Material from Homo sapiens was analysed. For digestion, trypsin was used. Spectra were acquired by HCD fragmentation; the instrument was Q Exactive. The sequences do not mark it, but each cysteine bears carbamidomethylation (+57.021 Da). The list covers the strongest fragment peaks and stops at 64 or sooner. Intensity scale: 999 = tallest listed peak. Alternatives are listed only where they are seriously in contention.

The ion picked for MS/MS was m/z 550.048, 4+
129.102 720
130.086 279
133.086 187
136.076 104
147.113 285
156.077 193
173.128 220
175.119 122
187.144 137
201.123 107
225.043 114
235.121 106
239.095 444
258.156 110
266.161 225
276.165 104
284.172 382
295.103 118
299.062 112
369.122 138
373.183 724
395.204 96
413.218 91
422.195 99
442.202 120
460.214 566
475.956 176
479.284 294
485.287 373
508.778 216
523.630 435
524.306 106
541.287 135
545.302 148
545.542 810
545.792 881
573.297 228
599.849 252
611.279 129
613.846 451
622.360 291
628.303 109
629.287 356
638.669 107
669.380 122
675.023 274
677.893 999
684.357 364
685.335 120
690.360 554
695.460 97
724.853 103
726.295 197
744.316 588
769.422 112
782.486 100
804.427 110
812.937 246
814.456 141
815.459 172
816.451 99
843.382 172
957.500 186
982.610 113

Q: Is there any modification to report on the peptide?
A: Yes, the peptide has deamidation on Q16.

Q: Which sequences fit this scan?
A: RTDSLSSLRPIKVDSQ[Deamidated]EHK
Conf.: very strong

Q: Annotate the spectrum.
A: 129.102 y1-H2O, 130.086 y1-NH3, 147.113 y1, 173.128 internal SL-CO, 201.123 internal SL, 258.156 b2, 266.161 y2-H2O, 284.172 y2, 373.183 b3, 395.204 y3-H2O, 413.218 y3, 422.195 y7^2+, 442.202 b4-H2O, 460.214 b4, 485.287 b13^3+, 508.778 b9^2+, 523.630 b14^3+, 545.302 a5, 545.542 parent-H2O^4+, 545.792 parent-NH3^4+, 573.297 b5, 611.279 y5-H2O, 613.846 b11^2+, 629.287 y5, 638.669 b17^3+, 669.380 b12-NH3^2+, 677.893 b12^2+, 684.357 b18^3+, 744.316 y6, 769.422 y13^2+, 804.427 y14-NH3^2+, 812.937 y14^2+, 843.382 y7, 957.500 b17^2+

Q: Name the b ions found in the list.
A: b2, b3, b4, b5, b9, b11, b12, b13, b14, b17 and b18.